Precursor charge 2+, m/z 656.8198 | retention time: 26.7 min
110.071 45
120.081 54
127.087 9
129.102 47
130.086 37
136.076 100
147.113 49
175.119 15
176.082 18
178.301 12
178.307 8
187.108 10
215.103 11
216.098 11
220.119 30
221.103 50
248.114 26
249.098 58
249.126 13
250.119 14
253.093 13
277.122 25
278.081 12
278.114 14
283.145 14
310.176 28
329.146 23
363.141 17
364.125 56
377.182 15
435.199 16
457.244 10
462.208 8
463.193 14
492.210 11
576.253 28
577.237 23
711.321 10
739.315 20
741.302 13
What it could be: {"QHDVNYVFYK": "good, 90%"}
Modified residues: none
Formula: C62H85N15O17
Precursor error: +0.2 ppm
Backbone bonds with an ion: 3 of 9
Neutral mass: 1311.625 Da
Order not fixed by the main ion series: Q1-V7
Explained peaks: 110.071 imm H; 120.081 imm F; 129.102 y1-H2O; 130.086 y1-NH3; 136.076 imm Y; 147.113 y1; 187.108 internal DV-CO; 215.103 internal DV; 248.114 b2-H2O; 249.098 b2-NH3; 250.119 internal NY-CO; 253.093 internal HD; 278.114 internal NY; 310.176 y2; 329.146 internal DVN; 363.141 b3-H2O; 364.125 b3-NH3; 377.182 internal VNY; 457.244 y3; 462.208 b4-H2O; 463.193 b4-NH3; 492.210 internal DVNY; 576.253 b5-H2O; 577.237 b5-NH3; 739.315 b6-H2O

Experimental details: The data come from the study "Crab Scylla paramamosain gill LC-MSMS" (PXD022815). Taxon: Scylla paramamosain. Proteolytic enzyme: trypsin. The measurements used Orbitrap Fusion Lumos as the mass spectrometer and HCD for fragmentation.